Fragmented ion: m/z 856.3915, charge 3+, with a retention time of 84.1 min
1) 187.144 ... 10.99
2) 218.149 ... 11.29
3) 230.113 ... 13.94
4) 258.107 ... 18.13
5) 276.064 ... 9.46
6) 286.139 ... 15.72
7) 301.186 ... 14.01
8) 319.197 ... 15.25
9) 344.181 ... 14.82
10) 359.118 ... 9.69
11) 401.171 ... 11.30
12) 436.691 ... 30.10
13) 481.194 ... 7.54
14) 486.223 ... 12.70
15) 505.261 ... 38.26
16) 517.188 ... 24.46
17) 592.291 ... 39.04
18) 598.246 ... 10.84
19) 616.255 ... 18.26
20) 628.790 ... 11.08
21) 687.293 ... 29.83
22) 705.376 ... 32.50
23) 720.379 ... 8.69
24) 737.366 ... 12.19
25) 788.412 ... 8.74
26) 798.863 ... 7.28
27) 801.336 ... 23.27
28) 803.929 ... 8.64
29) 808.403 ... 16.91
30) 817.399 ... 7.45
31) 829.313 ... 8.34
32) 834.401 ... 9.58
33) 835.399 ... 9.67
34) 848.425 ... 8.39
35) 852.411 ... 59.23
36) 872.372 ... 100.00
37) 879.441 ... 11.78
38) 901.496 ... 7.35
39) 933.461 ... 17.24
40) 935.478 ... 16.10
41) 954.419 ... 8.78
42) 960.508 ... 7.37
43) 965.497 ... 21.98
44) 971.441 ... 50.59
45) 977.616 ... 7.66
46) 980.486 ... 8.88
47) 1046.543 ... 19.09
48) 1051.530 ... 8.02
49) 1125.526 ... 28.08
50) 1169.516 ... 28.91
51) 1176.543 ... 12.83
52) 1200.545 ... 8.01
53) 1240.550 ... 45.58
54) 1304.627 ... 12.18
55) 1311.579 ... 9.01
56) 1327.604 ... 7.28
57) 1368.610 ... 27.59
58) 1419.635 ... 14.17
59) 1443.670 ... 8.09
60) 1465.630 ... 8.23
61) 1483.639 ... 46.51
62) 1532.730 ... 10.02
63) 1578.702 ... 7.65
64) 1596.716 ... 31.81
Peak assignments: y2 218.149, a2 230.113, b2 258.107, int. DC[+57.0215] 276.064, int. DVA 286.139, y3-H2O 301.186, y3 319.197, int. DGAD 359.118, y5 505.261, b5 517.188, y6 592.291, b6-H2O 598.246, b6 616.255, b7 687.293, y7 705.376, y8-CH4SO 788.412, y15²⁺ 798.863, b8 801.336, y8-H2O 834.401, y8-H2O isotope 835.399, y8 852.411, b9 872.372, y9-CH4SO 901.496, b10-NH3 954.419, y9 965.497, b10 971.441, y10 1125.526, y11 1240.550, y12 1311.579, b14 1327.604, y13 1368.610, y14-CH4SO 1419.635, y14-H2O 1465.630, y14 1483.639, y15-CH4SO 1532.730, y15-H2O 1578.702, y15 1596.716
Proposed sequence: AE[+57.0215]GSDVANAVLDGADC[+57.0215]IM[+15.9949]LSGETAK
Reliability: very low
Competing matches: AEGSD[+57.0215]VANAVLDGADC[+57.0215]IM[+15.9949]LSGETAK (very low); [+57.0215]-AEGSDVANAVLDGADC[+57.0215]IM[+15.9949]LSGETAK (very low)
The doubt is over which residue is modified.

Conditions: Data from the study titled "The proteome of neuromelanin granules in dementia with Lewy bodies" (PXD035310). Derived from Homo sapiens. The sample was digested using trypsin. Acquisition: HCD on Orbitrap Fusion Lumos.